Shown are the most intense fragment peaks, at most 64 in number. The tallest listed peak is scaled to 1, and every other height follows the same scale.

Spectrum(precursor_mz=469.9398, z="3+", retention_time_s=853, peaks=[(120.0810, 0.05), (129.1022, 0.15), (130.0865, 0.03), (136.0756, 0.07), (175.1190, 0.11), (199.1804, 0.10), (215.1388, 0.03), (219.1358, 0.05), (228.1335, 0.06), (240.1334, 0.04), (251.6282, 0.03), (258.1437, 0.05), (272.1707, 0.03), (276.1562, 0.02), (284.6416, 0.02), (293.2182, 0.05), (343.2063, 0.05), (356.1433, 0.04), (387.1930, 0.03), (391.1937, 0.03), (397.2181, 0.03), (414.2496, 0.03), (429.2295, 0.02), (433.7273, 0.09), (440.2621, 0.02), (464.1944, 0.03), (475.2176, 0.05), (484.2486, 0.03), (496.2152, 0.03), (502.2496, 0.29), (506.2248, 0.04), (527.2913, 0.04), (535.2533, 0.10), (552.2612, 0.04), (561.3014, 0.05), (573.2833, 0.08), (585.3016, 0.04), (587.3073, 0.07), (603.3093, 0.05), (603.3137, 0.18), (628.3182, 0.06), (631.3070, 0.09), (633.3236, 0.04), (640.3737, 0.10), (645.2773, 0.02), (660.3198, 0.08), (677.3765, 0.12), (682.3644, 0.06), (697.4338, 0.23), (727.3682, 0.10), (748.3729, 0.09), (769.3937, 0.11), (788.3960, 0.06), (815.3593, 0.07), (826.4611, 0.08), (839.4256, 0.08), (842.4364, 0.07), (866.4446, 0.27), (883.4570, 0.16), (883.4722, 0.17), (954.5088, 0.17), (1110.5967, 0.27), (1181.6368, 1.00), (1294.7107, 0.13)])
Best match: LLAGVAPSAERPAR
Probability correct: 0.99
Modified residues: none
Elemental formula: C61H106N20O18
Monoisotopic mass: 1406.7994 Da
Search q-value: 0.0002
Organism: Chlamydomonas reinhardtii
Order not fixed by the main ion series: P7-R11, P12-A13
Annotation:
1181.6368 → y12
1110.5967 → y11
866.4446 → y8-NH3
883.4722 → y8
954.5088 → y9
1294.7107 → y13
769.3937 → y7-NH3
175.1190 → y1
199.1804 → a2
433.7273 → y8-NH3++
682.3644 → y6-NH3
228.1335 → internal-AGV
343.2063 → y3
527.2913 → y10++

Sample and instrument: The sample material stems from Chlamydomonas reinhardtii. Cleavage enzyme: trypsin. Spectra from Q Exactive HF.